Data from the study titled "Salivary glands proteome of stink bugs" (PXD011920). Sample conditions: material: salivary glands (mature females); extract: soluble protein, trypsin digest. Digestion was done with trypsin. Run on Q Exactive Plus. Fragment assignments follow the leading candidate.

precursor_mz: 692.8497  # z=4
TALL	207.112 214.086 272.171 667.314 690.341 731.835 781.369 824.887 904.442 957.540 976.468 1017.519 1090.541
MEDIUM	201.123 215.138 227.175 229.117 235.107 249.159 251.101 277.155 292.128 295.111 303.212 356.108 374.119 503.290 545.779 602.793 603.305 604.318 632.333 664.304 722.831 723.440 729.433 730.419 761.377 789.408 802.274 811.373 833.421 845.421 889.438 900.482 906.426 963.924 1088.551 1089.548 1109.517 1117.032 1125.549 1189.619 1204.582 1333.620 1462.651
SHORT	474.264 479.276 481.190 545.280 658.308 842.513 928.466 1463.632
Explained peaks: {"y2 +KR": 303.212, "y4 +AE": 503.290, "y5 +E": 632.333, "y6 +E": 761.377, "y7 +Q": 889.438, "y8 +S": 976.468, "y9 +L": 1089.548, "y9(2+)": 545.280, "y10 +D": 1204.582, "y10(2+)": 602.793, "y11 +E": 1333.620, "y11(2+)": 667.314, "y12 +E": 1462.651, "y12(2+)": 731.835, "y13(2+) +V": 781.369, "y14(2+) +S": 824.887, "y15(2+) +Y": 906.426, "y16(2+) +D": 963.924, "y19(2+) +PIL": 1125.549, "y22(3+) +GVK": 845.421, "b2 +SF": 235.107, "b3 +G": 292.128, "b7": 729.433, "b8 +L": 842.513, "b9 +D": 957.540, "b9(2+)": 479.276, "b11(2+) +YS": 604.318, "y11-H2O(2+)": 658.308, "y12-H2O(2+)": 722.831, "y19-NH3(2+)": 1117.032, "b11-H2O": 1189.619, "a2": 207.112, "internal LS": 201.123, "internal IL": 227.175, "internal LD": 229.117, "internal YS": 251.101, "internal EED-H2O": 356.108, "internal EED": 374.119}
Proposed peptide: SFGVKPILDYSVEEDLSQEEAEKR (0.55); or SFGVKPILDYSVEEDISQEEAEKR (0.35)
These differ only by I and L, which have the same mass.